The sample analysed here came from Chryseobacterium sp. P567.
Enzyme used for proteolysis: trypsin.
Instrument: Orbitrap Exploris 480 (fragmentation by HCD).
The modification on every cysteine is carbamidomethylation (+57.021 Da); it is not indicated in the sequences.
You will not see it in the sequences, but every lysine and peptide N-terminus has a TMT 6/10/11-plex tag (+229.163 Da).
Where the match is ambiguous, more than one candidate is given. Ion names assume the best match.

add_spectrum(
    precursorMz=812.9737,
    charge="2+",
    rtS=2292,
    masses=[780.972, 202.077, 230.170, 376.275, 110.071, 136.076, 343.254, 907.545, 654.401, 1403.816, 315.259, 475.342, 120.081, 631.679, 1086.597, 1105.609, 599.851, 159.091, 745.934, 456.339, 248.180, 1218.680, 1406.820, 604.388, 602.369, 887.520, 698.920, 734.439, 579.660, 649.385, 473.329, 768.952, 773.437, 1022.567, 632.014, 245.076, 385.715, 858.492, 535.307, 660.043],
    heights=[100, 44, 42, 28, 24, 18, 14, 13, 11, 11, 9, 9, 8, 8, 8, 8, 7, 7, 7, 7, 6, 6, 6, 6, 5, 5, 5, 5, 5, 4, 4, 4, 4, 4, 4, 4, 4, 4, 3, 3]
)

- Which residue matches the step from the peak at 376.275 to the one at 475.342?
  The distance between the peaks is 99.067, which fits the residue mass of valine (V), 99.068.

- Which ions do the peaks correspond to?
  y1 +K 376.275, y2 +V 475.342, y3 +E 604.388, y6 +GFV 907.545, y7 +D 1022.567, b1 +L 343.254, b2 +L 456.339, y8-CH4SO 1105.609, b4-CH4SO 654.401, b6-CH4SO 858.492, b8-CH4SO 1086.597, a1 315.259, p-CH4SO^2+ 780.972, imm. F 120.081, tag ion 230.170

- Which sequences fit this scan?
  LLM[+15.9949]DGFVEVK
How sure: 99%